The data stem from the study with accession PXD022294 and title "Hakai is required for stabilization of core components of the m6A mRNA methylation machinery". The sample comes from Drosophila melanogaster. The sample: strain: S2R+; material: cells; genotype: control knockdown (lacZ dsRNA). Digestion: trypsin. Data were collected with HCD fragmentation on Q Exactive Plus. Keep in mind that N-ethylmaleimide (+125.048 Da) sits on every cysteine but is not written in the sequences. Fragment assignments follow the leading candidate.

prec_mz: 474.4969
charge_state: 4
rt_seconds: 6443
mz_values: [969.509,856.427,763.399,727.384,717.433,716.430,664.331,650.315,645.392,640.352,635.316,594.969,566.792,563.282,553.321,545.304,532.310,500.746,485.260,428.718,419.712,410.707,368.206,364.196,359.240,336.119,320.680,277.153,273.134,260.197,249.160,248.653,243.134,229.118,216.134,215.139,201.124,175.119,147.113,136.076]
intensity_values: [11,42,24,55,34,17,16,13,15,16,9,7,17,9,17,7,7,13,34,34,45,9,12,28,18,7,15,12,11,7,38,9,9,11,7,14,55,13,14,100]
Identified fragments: 136.08 (imm(Y)) | 175.12 (y1) | 201.12 (b2) | 216.13 (internal-SK) | 243.13 (y7 3+) | 248.65 (y4 2+) | 249.16 (internal-YL-CO) | 277.15 (internal-YL) | 320.68 (y6 2+) | 336.12 (internal-DYG) | 359.24 (y3) | 364.20 (y7 2+) | 419.71 (y8-H2O 2+) | 428.72 (y8 2+) | 485.26 (y9 2+) | 553.32 (y5) | 566.79 (y10 2+) | 640.35 (y6) | 664.33 (b6) | 727.38 (y7) | 763.40 (b7) | 856.43 (y8) | 969.51 (y9)
Putative peptide: ISKDYGVYLESSGHALR
Confidence: 99%
Alternative assignments: n/a
PTMs: none | Molecular formula: C84H131N23O27 | Error: +0.0 ppm | Share of listed intensity explained: 75% | Bond coverage: 11 of 16 | Organism: Drosophila melanogaster | Order not shown by the fragments: I1-S2, K3-G6, A15-L16